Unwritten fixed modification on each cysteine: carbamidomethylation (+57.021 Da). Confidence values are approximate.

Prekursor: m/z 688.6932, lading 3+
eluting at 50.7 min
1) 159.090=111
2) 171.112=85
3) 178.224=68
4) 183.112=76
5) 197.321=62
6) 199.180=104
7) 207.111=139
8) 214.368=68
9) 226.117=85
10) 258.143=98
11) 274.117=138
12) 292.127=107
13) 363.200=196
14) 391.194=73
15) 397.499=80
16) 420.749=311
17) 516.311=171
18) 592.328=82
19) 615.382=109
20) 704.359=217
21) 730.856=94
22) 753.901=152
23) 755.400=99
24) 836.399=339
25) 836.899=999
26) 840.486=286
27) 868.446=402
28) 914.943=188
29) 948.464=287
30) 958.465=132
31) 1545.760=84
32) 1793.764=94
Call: LIFENDYVTEPQVAAQVK (prob. 60%)
Measured neutral mass: 2063.058 Da
Ions assigned: y15-H2O 2+ 836.899 | y8 2+ 420.749 | y8 840.486 | y5 516.311 | y6 615.382 | a2 199.180

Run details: The sample was obtained from Mycolicibacterium smegmatis. Recorded for this sample: material: cells; genotype: ApeB-FLAG; treatment: anhydrotetracycline induction; dose: 10 ng/mL anhydrotetracycline; time: stationary phase (24 h); medium: Middlebrook 7H9 with 0.2% glycerol and 0.05% Tween 80; extract: anti-FLAG immunoprecipitation eluate. Protease for the digest: trypsin. For these measurements the instrument was Orbitrap Fusion Lumos and fragmentation was done by HCD.